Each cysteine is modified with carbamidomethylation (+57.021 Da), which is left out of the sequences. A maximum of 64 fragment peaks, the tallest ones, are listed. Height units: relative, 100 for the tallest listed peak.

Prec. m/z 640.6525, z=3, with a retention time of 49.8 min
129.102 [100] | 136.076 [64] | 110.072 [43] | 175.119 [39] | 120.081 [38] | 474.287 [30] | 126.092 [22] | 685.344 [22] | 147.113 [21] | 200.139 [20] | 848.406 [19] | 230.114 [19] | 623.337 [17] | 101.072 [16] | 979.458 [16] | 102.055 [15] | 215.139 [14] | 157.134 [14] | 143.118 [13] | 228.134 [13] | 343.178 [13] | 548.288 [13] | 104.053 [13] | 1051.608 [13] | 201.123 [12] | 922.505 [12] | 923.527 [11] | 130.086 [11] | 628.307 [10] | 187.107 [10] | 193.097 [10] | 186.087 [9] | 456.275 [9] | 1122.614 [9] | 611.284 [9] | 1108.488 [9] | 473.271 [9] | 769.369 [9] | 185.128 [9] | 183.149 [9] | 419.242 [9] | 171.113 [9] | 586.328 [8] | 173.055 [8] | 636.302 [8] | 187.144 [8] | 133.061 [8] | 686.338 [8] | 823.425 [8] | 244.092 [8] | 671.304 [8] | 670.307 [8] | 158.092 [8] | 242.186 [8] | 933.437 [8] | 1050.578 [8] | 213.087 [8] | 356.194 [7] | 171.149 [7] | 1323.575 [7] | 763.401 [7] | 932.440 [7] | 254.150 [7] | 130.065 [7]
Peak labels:
ion	m/z
imm. E	102.055
imm. M	104.053
imm. H	110.072
imm. Y	136.076
a1	143.118
y1-NH3	158.092
b1	171.113
y1	175.119
y5^2	343.178
y3	419.242
y4	548.288
y5	685.344
y6	848.406
y7	979.458
y8	1108.488
y10	1323.575
ID: [Acetyl]-KKNAINTEMYHEIMR - secure
Modified residues: acetylation on the N-terminus | Calculated mass: 1918.9393 Da | Protein: Enoyl-CoA delta isomerase 2 (ECI2, O75521) | Neutral mass: 1918.936 Da | Residues the ladder does not order: K2-I5, N6-T7, I13-M14

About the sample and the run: Source organism: Homo sapiens. Recorded for this sample: material: liver tissue; method: LC-MS/MS, Q Exactive HF. The proteins were cleaved with trypsin. Spectra were acquired by HCD fragmentation.